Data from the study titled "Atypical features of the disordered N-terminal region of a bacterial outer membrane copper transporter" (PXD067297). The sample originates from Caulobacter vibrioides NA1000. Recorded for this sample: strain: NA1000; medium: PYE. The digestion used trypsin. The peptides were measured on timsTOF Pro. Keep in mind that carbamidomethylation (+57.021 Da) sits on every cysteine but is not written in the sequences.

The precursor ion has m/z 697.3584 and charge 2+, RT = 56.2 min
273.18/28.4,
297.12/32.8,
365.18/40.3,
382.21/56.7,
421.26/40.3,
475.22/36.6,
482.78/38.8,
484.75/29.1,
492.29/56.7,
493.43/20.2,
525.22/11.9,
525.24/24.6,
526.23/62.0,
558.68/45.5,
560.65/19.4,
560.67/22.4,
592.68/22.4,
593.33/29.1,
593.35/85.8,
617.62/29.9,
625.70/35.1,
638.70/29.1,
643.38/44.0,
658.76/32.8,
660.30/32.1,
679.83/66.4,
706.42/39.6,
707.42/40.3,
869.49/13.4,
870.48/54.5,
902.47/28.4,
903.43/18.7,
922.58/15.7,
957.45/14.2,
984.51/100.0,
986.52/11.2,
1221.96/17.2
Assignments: y3+ (421.26), y4+ (492.29), y5+ (593.35), y6+ (706.42), y7+ (869.49), y8+ (984.51), b3+ (297.12), b5+ (525.22)
Peptide: (-17.03)-QANIDYLTAFVR, near certain
PTMs: cyclisation to pyroglutamate on the N-terminus | Mass error: -1.1 ppm | Bonds covered: 7 of 11 | Source protein: S-layer protein (rsaA, P35828) | Protein's organism: Caulobacter vibrioides | Stretches of unproven order: Q1-N3, F10-R12